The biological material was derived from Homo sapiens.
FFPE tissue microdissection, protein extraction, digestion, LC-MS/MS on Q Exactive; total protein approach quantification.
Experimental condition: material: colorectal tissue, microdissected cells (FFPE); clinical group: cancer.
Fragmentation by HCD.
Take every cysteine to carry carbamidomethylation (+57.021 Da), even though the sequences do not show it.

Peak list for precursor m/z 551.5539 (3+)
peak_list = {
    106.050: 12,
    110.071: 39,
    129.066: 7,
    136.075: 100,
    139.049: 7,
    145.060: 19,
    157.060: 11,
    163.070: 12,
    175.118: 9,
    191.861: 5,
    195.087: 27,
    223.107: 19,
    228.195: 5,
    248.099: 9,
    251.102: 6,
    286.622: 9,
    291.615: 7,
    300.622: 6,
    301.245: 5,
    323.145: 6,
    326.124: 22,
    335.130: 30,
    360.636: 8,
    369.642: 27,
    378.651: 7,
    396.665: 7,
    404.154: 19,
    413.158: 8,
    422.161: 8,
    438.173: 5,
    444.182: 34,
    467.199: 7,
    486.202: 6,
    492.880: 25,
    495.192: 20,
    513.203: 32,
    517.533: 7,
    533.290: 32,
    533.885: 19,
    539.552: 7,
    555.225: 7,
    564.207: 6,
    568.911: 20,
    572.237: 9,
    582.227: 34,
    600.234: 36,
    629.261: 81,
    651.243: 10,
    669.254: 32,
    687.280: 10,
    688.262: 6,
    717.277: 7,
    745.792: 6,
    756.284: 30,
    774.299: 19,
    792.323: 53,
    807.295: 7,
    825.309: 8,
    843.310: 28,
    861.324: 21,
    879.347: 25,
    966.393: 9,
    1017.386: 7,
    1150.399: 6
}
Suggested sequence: HGSSSGSSSSYGQHGSGS
Confidence in the match: near certain
Modified residues: none; Molecular formula: C63H93N23O30; Theoretical neutral mass: 1651.6459 Da; Mass error: -3.6 ppm; Share of listed intensity explained: 71%; Bonds covered: 11 of 17; Taxon: Homo sapiens; Precursor neutral mass: 1651.640 Da; Order not fixed by the main ion series: H1-G2, S3-G6, H14-S16
Fragment assignments: 106.050 [y1], 110.071 [H immonium], 136.075 [Y immonium], 145.060 [y2-18], 163.070 [y2], 195.087 [b2], 223.107 [internal SY-28], 248.099 [b6-18^2+], 251.102 [internal SY], 286.622 [y6^2+], 291.615 [b7-18^2+], 300.622 [b7^2+], 323.145 [internal GQH], 335.130 [b8-18^2+], 378.651 [b9-18^2+], 396.665 [y8^2+], 422.161 [b10-18^2+], 438.173 [b5-18], 444.182 [y5], 495.192 [b6-18], 513.203 [b6], 572.237 [y6], 582.227 [b7-18], 600.234 [b7], 629.261 [y7], 669.254 [b8-18], 745.792 [b16^2+], 756.284 [b9-18], 774.299 [b9], 792.323 [y8], 843.310 [b10-18], 861.324 [b10], 879.347 [y9], 966.393 [y10]